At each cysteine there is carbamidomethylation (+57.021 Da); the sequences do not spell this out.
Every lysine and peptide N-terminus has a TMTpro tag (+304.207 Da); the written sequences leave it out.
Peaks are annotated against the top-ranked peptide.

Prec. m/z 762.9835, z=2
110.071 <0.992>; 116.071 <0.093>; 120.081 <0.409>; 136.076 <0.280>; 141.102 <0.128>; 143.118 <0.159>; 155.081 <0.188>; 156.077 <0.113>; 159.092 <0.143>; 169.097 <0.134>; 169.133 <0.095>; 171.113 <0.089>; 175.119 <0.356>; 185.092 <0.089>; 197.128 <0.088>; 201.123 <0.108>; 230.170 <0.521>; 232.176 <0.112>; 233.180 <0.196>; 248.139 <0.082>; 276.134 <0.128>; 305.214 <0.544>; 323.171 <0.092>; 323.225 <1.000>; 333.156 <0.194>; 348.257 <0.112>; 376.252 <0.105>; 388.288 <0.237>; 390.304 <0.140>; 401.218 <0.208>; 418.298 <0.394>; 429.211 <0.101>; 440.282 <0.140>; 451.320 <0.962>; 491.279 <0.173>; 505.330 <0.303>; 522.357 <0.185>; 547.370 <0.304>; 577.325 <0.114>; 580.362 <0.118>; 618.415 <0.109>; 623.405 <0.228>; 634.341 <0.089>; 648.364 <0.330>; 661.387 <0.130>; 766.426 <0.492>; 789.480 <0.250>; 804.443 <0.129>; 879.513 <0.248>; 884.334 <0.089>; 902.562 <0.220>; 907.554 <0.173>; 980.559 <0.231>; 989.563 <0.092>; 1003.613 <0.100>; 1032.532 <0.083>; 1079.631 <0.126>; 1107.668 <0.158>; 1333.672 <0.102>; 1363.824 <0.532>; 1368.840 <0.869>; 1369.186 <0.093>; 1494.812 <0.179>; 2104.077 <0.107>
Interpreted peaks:
451.32,y1 +K
522.36,y2 +A
623.41,y3 +T
907.55,y6 +GNI
1107.67,y8 +SI
418.30,b1 +L
505.33,b2 +S
618.42,b3 +I
789.48,b5 +GN
902.56,b6 +I
1003.61,b7 +T
390.30,a1
305.21,tag ion
Proposed peptide: LSIGNITAK [99%]
Formula: C56[13C]14H123N13[15N]4O19 | Mass error: -0.5 ppm | Matched intensity: 25% | Backbone bonds with an ion: 7 of 8 | Protein's organism: Rattus norvegicus | Stretches of unproven order: G4-N5

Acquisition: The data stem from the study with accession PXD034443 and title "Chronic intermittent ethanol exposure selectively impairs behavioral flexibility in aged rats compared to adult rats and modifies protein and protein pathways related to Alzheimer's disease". The material is from Rattus norvegicus. Recorded for this sample: material: hippocampus; time: young adult (8 weeks old at start); tmt mix: ethanol gavage and water gavage rats; fraction: 22. The protease used was trypsin. The peptides were measured on Q Exactive HF.